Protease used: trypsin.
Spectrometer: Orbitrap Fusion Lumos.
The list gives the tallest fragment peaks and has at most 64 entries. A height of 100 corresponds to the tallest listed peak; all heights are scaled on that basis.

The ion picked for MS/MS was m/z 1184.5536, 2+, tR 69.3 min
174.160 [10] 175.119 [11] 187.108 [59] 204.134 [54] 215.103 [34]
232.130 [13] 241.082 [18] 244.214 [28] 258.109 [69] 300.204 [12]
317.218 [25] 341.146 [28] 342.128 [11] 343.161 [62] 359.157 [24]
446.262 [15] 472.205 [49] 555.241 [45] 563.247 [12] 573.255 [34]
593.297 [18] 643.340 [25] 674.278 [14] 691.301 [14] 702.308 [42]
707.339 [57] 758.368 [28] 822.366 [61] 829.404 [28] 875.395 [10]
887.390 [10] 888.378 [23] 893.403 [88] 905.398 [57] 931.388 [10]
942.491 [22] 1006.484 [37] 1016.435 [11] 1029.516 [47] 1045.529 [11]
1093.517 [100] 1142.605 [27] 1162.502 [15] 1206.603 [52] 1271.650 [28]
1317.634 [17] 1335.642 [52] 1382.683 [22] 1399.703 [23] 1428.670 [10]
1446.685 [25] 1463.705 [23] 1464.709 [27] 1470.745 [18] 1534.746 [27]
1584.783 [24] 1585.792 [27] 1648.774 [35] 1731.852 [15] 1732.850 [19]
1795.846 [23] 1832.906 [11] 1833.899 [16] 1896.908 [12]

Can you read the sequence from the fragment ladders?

The precursor m/z of 1184.5536 at charge 2+ translates to a neutral mass of 2367.093 Da.

The y series is read from the C-terminus and starts from water plus a proton (19.018):
y2 204.134: +185.116 = possibly G + K
y3 317.218: +113.084 = L/I
y4 446.262: +129.044 = E
y5 593.297: +147.035 = M(+15.99)
y6 707.339: +114.042 = N
y7 822.366: +115.027 = D
y8 893.403: +71.037 = A
y9 1006.484: +113.081 = L/I
y10 1093.517: +87.033 = S
y11 1206.603: +113.086 = L/I
y12 1335.642: +129.039 = E
y13 1463.705: +128.063 = Q
y14 1534.746: +71.041 = A
y15 1648.774: +114.028 = N
y16 1795.846: +147.072 = F
y17 1896.908: +101.062 = T
The last y ion falls 471.19 short of MH+, which corresponds to an open gap

b ions in order from the N-terminus, measured from a proton (1.007):
b2 215.103: +214.096 = possibly D + V
b3 343.161: +128.058 = Q
b4 472.205: +129.044 = E
b5 573.255: +101.050 = T
b 905.398: +332.143 = an open gap
b 1162.502: +257.104 = possibly A + W, or E + Q

These singly charged ions give only part of the sequence: (214.096 Da)QETFNAQELSLADNM(ox)EL(185.116 Da). I and L are not distinguished.

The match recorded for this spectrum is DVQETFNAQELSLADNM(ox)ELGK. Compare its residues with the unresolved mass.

214.096 = DV (calculated 214.095)
185.116 = GK (calculated 185.116)
Peptide mass: 2367.090 Da (calculated).

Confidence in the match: 99%
Assignments: a2 (187.108); y2 (204.134); b2 (215.103); internal QE (258.109); y3 (317.218); internal QET-18 (341.146); b3 (343.161); internal QET (359.157); y4 (446.262); b4 (472.205); b5-18 (555.241); b5 (573.255); y5 (593.297); y6-64 (643.340); b6-18 (702.308); y6 (707.339); y7-64 (758.368); y7 (822.366); y8-64 (829.404); y8-18 (875.395); b8-18 (887.390); b8-17 (888.378); y8 (893.403); b8 (905.398); y9-64 (942.491); y9 (1006.484); b9-17 (1016.435); y10-64 (1029.516); y10 (1093.517); y11-64 (1142.605); b10 (1162.502); y11 (1206.603); y12-64 (1271.650); y12-18 (1317.634); y12 (1335.642); y13-64 (1399.703); y13-17 (1446.685); y13 (1463.705); y13 iso1 (1464.709); y14-64 (1470.745); y14 (1534.746); y15-64 (1584.783); y15-64 iso1 (1585.792); y15 (1648.774); y16-64 (1731.852); y16-64 iso1 (1732.850); y16 (1795.846); y17-64 (1832.906); y17-64 iso1 (1833.899); y17 (1896.908)